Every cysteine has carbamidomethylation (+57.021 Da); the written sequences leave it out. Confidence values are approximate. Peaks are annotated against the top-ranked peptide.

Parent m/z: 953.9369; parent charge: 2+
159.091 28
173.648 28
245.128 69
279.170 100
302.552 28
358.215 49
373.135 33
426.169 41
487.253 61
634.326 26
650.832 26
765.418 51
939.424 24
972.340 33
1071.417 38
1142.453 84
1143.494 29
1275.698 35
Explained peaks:
279.17,y2 +FL
765.42,y6
426.17,b3 +YFD
972.34,b8
1071.42,b9 +V
1142.45,b10 +A
245.13,internal PF
487.25,internal PFIE
159.09,imm(W)
Candidate: YFDMWGGDVAPFIEFL
Confidence in the match: probable
Precursor mass error: -2.9 ppm | Matched intensity: 65% | Protein's organism: Cricetulus griseus | Observed mass: 1905.859 Da | Order taken from the database: Y1-D3, M4-D8, P11-E14, F15-L16

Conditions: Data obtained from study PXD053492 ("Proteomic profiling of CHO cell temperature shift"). Organism: Cricetulus griseus. Sample details: strain: CHO-K1 (monoclonal antibody producing); material: cells; medium: SFM-II; treatment: temperature shift to 31 °C. Digestion was done with trypsin. Run on Orbitrap Eclipse, fragmented with HCD.